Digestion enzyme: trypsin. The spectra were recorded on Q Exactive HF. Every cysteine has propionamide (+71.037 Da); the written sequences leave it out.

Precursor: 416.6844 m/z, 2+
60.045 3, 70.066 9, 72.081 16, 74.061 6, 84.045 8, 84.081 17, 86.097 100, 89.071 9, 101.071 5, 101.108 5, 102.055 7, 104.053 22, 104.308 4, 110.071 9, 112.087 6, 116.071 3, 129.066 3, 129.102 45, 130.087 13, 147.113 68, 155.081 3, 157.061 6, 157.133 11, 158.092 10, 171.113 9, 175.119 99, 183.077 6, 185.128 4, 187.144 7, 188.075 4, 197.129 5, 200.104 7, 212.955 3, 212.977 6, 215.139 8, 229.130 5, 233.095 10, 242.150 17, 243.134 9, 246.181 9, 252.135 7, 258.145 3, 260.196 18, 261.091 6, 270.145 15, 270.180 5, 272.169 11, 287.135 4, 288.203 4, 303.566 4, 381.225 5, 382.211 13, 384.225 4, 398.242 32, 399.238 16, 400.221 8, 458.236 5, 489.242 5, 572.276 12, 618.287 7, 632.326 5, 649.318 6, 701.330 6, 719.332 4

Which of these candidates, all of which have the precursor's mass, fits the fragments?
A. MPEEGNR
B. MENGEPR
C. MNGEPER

It's B: MENGEPR.

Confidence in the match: fairly confident, 95%
Fragment assignments: 175.12 y1, 272.17 y2, 458.24 y4, 572.28 y5, 701.33 y6, 261.09 b2, 158.09 y1-NH3, 233.10 a2, 70.07 immonium P, 84.05 immonium E-H2O, 102.06 immonium E, 104.05 immonium M, 112.09 immonium R-NH3